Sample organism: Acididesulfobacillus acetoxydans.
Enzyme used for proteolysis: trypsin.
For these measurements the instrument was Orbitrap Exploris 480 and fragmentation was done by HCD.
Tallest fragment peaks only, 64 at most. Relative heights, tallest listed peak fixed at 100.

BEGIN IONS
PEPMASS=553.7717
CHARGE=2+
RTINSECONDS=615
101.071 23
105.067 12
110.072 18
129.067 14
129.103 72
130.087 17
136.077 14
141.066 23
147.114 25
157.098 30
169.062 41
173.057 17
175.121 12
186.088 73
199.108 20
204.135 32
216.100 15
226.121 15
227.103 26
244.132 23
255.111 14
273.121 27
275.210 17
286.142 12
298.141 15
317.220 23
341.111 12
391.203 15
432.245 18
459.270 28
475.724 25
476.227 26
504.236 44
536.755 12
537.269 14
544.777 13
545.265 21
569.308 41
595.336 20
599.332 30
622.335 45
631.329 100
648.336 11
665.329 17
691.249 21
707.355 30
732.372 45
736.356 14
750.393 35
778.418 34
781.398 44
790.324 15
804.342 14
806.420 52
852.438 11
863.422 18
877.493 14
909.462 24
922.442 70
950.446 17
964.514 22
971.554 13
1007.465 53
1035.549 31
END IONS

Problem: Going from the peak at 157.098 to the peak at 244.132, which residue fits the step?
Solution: The spacing of 87.034 matches serine (S), whose residue mass is 87.032.

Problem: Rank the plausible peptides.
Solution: VGSMYHDIGK
Confidence: almost certain, 99%

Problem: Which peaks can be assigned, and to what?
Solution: imm. H (110.072) | a2 (129.103) | y1-NH3 (130.087) | imm. Y (136.077) | y1 (147.114) | b2 (157.098) | y2 (204.135) | b3-H2O (226.121) | b3 (244.132) | int(DIG) (286.142) | y3 (317.220) | y4 (432.245) | y8 2+ (475.724) | y8 2+ isotope (476.227) | y9 2+ (504.236) | p-NH3 2+ (545.265) | y5 (569.308) | y6 (732.372) | b7 (790.324) | y7 (863.422) | y8 (950.446) | y9 (1007.465)
Looks chimeric with: ANSQPEASVLQM[Oxidation]DKK [z=3] - b2 (186.088) | b3 (273.121) | y2 (275.210) | y4 (537.269) | y5 (665.329) | y6 (778.418) | y8 (964.514) | y9 (1035.549)